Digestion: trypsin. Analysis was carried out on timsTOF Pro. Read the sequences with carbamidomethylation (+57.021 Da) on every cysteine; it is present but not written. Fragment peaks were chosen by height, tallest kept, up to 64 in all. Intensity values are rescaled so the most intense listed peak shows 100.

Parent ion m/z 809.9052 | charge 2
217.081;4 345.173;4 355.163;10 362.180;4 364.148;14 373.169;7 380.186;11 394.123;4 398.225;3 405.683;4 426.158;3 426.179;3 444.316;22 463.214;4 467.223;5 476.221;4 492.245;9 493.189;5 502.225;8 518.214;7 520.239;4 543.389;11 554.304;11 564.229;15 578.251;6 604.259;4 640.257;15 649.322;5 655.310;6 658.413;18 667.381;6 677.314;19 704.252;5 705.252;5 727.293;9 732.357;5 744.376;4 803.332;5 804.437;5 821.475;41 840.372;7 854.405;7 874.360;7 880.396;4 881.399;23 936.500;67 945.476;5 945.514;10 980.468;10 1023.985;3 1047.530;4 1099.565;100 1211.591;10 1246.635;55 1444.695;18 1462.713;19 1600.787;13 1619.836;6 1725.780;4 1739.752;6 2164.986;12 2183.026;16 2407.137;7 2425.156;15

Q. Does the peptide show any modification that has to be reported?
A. Nope.

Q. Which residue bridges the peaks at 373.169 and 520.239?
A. For a gap of 147.070, the match is phenylalanine (F), with residue mass 147.068.

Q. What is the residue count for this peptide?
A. It has 14 residues.

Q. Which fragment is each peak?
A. y4 444.316, y5 +V 543.389, y6 +D 658.413, y7 +Y 821.475, y8 +D 936.500, y9 +Y 1099.565, y10 +F 1246.635, y12 +SE 1462.713, b4 373.169, b5 +F 520.239, y12-H2O 1444.695, b4-H2O 355.163, b5-H2O 502.225, a4 345.173, a5 492.245, SE internal 217.081, SEF internal 364.148, DYD internal 394.123, DYDV internal 493.189

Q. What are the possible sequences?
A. GVSEFYDYDVALLK
ID confidence: high
Next best: none
Likely also present: ELHSEVDAVFSYENHLYMIK/3 at m/z 808.72, with b4 467.223, y5 667.381, y6 804.437, b8 881.399, b9 980.468, y8 1047.530